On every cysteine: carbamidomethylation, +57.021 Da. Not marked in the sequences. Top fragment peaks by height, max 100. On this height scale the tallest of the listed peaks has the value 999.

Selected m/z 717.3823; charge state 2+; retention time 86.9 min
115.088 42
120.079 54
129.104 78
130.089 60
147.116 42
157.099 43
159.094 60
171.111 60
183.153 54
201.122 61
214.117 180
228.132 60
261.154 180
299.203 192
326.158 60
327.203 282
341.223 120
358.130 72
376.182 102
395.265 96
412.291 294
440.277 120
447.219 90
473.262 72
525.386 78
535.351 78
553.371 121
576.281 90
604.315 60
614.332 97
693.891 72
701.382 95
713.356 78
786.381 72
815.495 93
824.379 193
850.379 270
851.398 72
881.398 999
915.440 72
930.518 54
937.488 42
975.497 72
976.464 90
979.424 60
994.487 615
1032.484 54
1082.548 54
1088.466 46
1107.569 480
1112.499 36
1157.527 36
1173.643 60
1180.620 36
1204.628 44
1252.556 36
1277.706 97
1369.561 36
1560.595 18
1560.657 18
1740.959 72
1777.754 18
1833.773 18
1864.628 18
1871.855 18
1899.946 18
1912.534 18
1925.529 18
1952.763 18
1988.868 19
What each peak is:
m/z 120.079: immonium F
m/z 129.104: a2
m/z 157.099: b2
m/z 171.111: internal GL
m/z 214.117: b3
m/z 261.154: y2
m/z 327.203: b4
m/z 376.182: y3
m/z 447.219: y4
m/z 553.371: b6
m/z 576.281: y5-H2O
m/z 824.379: y7
m/z 881.398: y8
m/z 976.464: y9-H2O
m/z 994.487: y9
m/z 1107.569: y10
ID: GVGLIIGTEFADNK
Est. probability: 0.95
PTMs: none; Share of listed intensity explained: 51%; Residues whose order the peaks leave open: G1-V2, T8-F10, N13-K14

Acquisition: Sample details: organism: Hordeum vulgare; strain: Golden Promise; material: embryo; extract: phosphopeptide enrichment (HAMMOC, titania). Proteins were proteolysed with trypsin. MS instrument: TripleTOF 5600.